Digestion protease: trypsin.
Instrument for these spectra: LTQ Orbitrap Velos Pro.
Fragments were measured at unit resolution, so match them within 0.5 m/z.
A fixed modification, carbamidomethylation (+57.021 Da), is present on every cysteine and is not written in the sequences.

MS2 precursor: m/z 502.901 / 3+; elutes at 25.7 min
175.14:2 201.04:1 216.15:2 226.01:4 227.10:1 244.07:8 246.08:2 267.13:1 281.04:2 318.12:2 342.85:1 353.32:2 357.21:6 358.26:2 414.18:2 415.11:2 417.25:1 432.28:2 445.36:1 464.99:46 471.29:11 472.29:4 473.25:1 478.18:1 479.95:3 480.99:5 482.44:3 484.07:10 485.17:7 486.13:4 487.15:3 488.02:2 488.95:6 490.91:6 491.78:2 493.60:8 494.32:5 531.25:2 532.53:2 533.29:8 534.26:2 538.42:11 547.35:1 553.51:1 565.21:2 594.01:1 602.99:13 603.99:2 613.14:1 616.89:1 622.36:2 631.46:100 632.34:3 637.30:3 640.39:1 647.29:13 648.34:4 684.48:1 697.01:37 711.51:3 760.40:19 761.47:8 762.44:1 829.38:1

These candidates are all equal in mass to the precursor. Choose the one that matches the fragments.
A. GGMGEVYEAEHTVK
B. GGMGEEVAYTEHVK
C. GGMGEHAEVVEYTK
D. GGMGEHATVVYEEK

(A)
Number of matched b and y ions: 12 for A, 8 for B, 8 for C and 7 for D.

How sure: 0.99
Explained peaks: 631.46 -> y11(2+) or b12(2+) | 464.99 -> y12(3+) | 697.01 -> y12(2+) | 602.99 -> y10(2+) | 538.42 -> y9(2+) | 484.07 -> y13(3+) or y4 | 488.95 -> y8(2+)